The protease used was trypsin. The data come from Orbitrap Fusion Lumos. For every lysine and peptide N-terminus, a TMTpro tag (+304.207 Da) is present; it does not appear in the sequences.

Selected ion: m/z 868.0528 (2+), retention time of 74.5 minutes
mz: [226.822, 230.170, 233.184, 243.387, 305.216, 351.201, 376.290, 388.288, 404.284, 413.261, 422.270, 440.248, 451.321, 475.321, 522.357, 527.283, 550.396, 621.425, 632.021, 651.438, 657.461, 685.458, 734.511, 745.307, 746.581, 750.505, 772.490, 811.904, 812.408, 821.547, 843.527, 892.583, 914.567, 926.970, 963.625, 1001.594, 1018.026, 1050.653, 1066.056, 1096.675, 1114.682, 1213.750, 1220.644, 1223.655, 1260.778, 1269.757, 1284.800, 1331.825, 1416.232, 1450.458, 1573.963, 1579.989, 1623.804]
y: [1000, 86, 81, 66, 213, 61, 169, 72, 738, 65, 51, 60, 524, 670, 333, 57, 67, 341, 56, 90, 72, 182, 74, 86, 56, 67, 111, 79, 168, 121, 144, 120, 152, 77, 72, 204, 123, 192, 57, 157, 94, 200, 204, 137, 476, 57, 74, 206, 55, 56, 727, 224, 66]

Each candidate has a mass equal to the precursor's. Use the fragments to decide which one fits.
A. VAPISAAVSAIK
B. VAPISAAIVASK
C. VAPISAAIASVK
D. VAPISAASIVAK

Answer: D
b and y ions matched to peaks: 14 for A, 14 for B, 15 for C and 20 for D.

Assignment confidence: very strong, 99%
Marked peaks: 451.321 y1 | 522.357 y2 | 621.425 y3 | 734.511 y4 | 821.547 y5 | 892.583 y6 | 963.625 y7 | 1050.653 y8 | 1260.778 y10 | 1331.825 y11 | 404.284 b1 | 475.321 b2 | 685.458 b4 | 772.490 b5 | 843.527 b6 | 914.567 b7 | 1001.594 b8 | 1114.682 b9 | 1213.750 b10 | 1284.800 b11 | 1096.675 b9-H2O | 376.290 a1 | 657.461 a4 | 440.248 internal PISAA | 527.283 internal PISAAS | 305.216 cleaved tag